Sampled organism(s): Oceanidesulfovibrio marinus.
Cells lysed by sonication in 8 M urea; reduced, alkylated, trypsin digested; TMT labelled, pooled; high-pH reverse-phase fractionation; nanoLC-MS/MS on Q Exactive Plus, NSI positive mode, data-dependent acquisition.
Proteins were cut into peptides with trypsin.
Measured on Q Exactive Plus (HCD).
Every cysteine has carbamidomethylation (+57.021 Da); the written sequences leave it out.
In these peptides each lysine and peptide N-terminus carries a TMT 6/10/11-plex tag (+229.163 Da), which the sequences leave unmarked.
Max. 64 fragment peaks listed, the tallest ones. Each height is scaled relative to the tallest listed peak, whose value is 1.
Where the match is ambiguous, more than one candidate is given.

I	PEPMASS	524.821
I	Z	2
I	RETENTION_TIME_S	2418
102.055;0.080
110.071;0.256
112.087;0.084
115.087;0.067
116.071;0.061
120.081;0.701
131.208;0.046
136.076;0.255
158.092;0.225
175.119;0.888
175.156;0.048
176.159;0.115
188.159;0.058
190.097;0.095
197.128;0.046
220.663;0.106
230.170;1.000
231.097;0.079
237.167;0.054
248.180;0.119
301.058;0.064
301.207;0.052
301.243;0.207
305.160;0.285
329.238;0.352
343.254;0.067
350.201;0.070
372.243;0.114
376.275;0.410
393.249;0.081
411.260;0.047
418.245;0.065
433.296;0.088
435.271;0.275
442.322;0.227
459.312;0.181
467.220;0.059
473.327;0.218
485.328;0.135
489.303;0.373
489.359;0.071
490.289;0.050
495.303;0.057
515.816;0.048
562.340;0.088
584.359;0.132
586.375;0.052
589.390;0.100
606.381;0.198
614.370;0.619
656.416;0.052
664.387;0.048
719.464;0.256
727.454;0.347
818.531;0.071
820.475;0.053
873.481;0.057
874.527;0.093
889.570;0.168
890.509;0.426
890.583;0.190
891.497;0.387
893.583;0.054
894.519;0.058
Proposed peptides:
1. AAIELFR | 60%
2. AAILEFR | 15%
These differ by one swap of neighbours.
Peak annotations for the leading candidate: 230.17 (cleaved tag), 175.12 (y1+), 120.08 (imm(F)), 614.37 (b4+), 727.45 (b5+), 305.16 (y2-NH3+), 435.27 (y3+), 158.09 (y1-NH3+), 485.33 (b3+), 372.24 (b2+), 874.53 (b6+), 112.09 (imm(R-NH3)), 102.06 (imm(E)), 418.25 (y3-NH3+), 301.21 (b1+), 586.38 (a4+), 515.82 (parent-H2O++)